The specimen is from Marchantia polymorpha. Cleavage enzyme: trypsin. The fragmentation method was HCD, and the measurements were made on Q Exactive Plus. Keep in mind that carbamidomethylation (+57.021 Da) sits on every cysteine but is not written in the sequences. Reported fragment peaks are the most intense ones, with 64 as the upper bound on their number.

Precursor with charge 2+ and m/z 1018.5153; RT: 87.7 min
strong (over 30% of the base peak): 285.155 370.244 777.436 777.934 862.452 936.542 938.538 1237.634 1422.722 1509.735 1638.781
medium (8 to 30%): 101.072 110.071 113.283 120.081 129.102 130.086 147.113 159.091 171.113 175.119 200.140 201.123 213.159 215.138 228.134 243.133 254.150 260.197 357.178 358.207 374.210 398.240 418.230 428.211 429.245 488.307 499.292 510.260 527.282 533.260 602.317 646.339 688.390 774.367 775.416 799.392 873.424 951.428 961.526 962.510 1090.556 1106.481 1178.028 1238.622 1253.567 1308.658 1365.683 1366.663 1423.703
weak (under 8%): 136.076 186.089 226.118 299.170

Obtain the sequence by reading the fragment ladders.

Given a precursor m/z of 1018.5153 and a charge of 2+, the neutral mass equals 2035.016 Da.

y series, read from the C-terminus, starting from water plus a proton (19.018):
y1 147.113: +128.095 = K
y2 260.197: +113.084 = L/I
y4 488.307: +228.110 = perhaps D + L/I, or E + V, or M + P (order unknown)
y6 688.390: +200.083 = perhaps A + E (order unknown)
y7 775.416: +87.026 = S
y8 862.452: +87.036 = S
y9 961.526: +99.074 = V
y10 1090.556: +129.030 = E
y11 1237.634: +147.078 = F
y12 1308.658: +71.024 = A
y13 1365.683: +57.025 = G
y14 1422.722: +57.039 = G
y15 1509.735: +87.013 = S
y16 1638.781: +129.046 = E
Last y ion to whole peptide (MH+): 397.24 = a gap that this step does not resolve

b ions: N-terminus first, starting mass one proton (1.007):
b2 171.113: +170.106 = perhaps A + V, or G + L/I (order unknown)
b3 285.155: +114.042 = N
b4 398.240: +113.085 = L/I
b5 527.282: +129.042 = E
b 799.392: +272.110 = a gap that this step does not resolve

The steps fix <170.106>NLESGGAFEVSS<200.083><228.110>LK, where a mass stands for residues that they leave open. L = Leu or Ile.

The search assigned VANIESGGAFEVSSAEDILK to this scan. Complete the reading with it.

The gap of 170.106 is VA, calculated 170.106.
The gap of 200.083 is AE, calculated 200.080.
The gap of 228.110 is DI, calculated 228.111.
Whole peptide: calculated 2035.011 Da, measured 2035.016.

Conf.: 99%
Fragment annotation: {"147.113": "y1+", "260.197": "y2+", "488.307": "y4+", "688.390": "y6+", "775.416": "y7+", "862.452": "y8+", "961.526": "y9+", "1090.556": "y10+", "1237.634": "y11+", "1308.658": "y12+", "1365.683": "y13+", "1422.722": "y14+", "1509.735": "y15+", "1638.781": "y16+", "171.113": "b2+", "285.155": "b3+", "398.240": "b4+", "527.282": "b5+", "799.392": "b9+", "129.102": "y1-H2O+", "130.086": "y1-NH3+", "510.260": "b5-NH3+", "370.244": "a4+", "186.089": "internal AN", "200.140": "internal NI-CO", "215.138": "internal IE-CO", "228.134": "internal NI", "243.133": "internal IE", "299.170": "internal ANI", "357.178": "internal NIE", "428.211": "internal ANIE", "120.081": "imm(F)"}